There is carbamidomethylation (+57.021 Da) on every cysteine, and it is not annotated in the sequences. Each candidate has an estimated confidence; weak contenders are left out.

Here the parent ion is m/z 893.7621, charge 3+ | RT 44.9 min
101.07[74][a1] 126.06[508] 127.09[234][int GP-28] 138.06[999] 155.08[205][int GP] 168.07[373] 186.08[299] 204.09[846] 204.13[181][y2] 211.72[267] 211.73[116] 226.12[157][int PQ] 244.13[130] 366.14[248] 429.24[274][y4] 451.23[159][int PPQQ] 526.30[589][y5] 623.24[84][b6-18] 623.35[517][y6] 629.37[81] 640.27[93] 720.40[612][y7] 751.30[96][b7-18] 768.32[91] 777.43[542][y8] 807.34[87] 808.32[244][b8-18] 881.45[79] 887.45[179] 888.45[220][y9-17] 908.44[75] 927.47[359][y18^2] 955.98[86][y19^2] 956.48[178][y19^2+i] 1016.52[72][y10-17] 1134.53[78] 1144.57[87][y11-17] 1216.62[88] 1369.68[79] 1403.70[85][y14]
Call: QDDGPQQGPPQQGGQQQQGPPPPQGK (fairly high, 90%)
Backbone bonds with an ion: 9 of 25; Residues the ladder does not order: Q1-Q7, P9-Q12, G13-Q18, P23-Q24, G25-K26

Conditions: Species sampled: Homo sapiens. Peptides were fragmented with HCD.